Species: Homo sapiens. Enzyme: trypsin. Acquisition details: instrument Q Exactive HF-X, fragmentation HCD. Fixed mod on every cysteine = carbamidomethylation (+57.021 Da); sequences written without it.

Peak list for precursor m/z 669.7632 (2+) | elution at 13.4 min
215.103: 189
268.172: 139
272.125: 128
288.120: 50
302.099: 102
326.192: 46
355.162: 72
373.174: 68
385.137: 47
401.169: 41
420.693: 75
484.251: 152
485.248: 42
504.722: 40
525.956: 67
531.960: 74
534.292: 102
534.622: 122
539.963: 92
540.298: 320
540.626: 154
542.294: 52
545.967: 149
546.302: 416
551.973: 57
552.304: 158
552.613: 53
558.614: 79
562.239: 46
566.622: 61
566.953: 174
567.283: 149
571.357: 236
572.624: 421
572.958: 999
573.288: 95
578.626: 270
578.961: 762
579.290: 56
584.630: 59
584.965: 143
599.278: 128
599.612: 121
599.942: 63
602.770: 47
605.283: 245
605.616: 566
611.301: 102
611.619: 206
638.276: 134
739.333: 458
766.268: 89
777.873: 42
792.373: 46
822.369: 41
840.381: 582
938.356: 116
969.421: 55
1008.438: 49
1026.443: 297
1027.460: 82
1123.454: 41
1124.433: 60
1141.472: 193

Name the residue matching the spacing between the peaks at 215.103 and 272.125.
Observed difference: 57.022. Matching residue: glycine (G). Residue mass: 57.021.

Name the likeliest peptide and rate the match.
1. VDGETAS[Phospho]DSESR[Label:13C(6)] | 0.99

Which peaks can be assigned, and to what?
b2 = 215.10, y2 = 268.17, b3 = 272.13, int(GET) = 288.12, int(DGE) = 302.10, a4 = 373.17, b4 = 401.17, y8-H3PO4²⁺ = 420.69, y4 = 484.25, y5 = 599.28, y7-H3PO4 = 739.33, y6 = 766.27, y8-H3PO4 = 840.38, y8 = 938.36, y9-H3PO4 = 969.42, y10-H3PO4 = 1026.44, y10 = 1124.43, y11-H3PO4 = 1141.47

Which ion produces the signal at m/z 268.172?
mz=268.172; ion=y2; description=the last 2 residues (SR), charge 1+